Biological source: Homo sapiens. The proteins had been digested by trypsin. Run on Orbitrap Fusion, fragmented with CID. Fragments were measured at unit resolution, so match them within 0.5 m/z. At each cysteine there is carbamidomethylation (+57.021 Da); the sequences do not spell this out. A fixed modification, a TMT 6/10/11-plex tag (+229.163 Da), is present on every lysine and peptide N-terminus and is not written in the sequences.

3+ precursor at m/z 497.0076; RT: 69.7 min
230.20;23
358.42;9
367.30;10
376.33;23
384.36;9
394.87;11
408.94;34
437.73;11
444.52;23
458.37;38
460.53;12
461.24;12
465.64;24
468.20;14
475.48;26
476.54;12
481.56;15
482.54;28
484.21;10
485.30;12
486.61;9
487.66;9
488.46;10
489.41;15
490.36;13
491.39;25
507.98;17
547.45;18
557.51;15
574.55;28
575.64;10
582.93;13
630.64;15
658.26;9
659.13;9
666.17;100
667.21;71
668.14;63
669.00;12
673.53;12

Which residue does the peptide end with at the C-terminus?
That is lysine (K).

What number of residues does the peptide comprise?
Length: 8 residues.

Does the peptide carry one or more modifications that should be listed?
None to report.

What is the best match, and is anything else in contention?
KLGASVVK (fairly confident, 95%)

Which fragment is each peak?
b5++ (458.37), y3+ (574.55), y2+ (475.48), prec-H2O+++ (491.39), y1+ (376.33), b6++ (507.98), b7++ or y3-NH3+ (557.51), y3+ M+1 (575.64)

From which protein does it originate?
Epididymal-specific lipocalin-10 (LCN10, Q6JVE6), residues 64 to 71.